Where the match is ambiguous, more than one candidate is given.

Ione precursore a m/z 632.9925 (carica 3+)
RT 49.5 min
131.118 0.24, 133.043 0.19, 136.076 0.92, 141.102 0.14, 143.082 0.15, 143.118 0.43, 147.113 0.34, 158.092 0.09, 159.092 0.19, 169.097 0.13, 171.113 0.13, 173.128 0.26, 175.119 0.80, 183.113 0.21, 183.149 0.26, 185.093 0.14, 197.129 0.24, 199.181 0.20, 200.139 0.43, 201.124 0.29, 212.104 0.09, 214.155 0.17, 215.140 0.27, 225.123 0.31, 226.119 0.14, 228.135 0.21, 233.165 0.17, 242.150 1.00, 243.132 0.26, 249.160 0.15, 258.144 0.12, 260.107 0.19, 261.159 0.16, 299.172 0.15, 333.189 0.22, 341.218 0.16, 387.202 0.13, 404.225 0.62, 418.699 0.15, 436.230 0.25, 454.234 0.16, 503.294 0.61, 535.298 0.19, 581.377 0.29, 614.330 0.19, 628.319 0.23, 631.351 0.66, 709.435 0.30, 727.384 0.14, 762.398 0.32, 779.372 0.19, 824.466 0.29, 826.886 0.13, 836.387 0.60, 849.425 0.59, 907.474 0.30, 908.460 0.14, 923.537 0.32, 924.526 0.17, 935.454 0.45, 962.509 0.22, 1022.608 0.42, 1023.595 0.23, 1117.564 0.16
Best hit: [Carbamidomethyl]-LQHVEDGVLSMQVASAR
P(correct): 60%
Other contenders: LQH[Carbamidomethyl]VEDGVLSMQVASAR 25%
Ion assignments for the leading candidate:
131.118 0.24 <n/a>, 133.043 0.19 <n/a>, 136.076 0.92 <n/a>, 141.102 0.14 <n/a>, 143.082 0.15 <n/a>, 143.118 0.43 <a1>, 147.113 0.34 <n/a>, 158.092 0.09 <y1-17>, 159.092 0.19 <n/a>, 169.097 0.13 <n/a>, 171.113 0.13 <b1>, 173.128 0.26 <n/a>, 175.119 0.80 <y1>, 183.113 0.21 <n/a>, 183.149 0.26 <n/a>, 185.093 0.14 <n/a>, 197.129 0.24 <n/a>, 199.181 0.20 <n/a>, 200.139 0.43 <n/a>, 201.124 0.29 <n/a>, 212.104 0.09 <n/a>, 214.155 0.17 <n/a>, 215.140 0.27 <n/a>, 225.123 0.31 <n/a>, 226.119 0.14 <n/a>, 228.135 0.21 <n/a>, 233.165 0.17 <n/a>, 242.150 1.00 <n/a>, 243.132 0.26 <n/a>, 249.160 0.15 <n/a>, 258.144 0.12 <internal VAS>, 260.107 0.19 <n/a>, 261.159 0.16 <n/a>, 299.172 0.15 <b2>, 333.189 0.22 <y3>, 341.218 0.16 <n/a>, 387.202 0.13 <y4-17>, 404.225 0.62 <y4>, 418.699 0.15 <b7^2+>, 436.230 0.25 <b3>, 454.234 0.16 <n/a>, 503.294 0.61 <y5>, 535.298 0.19 <b4>, 581.377 0.29 <n/a>, 614.330 0.19 <y6-17>, 628.319 0.23 <n/a>, 631.351 0.66 <y6>, 709.435 0.30 <n/a>, 727.384 0.14 <n/a>, 762.398 0.32 <y7>, 779.372 0.19 <b6>, 824.466 0.29 <n/a>, 826.886 0.13 <n/a>, 836.387 0.60 <b7>, 849.425 0.59 <y8>, 907.474 0.30 <n/a>, 908.460 0.14 <n/a>, 923.537 0.32 <n/a>, 924.526 0.17 <n/a>, 935.454 0.45 <b8>, 962.509 0.22 <y9>, 1022.608 0.42 <n/a>, 1023.595 0.23 <n/a>, 1117.564 0.16 <b10-18>

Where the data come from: Organism(s): Homo sapiens. Cleavage enzyme: trypsin. Recorded with HCD fragmentation (instrument: Q Exactive).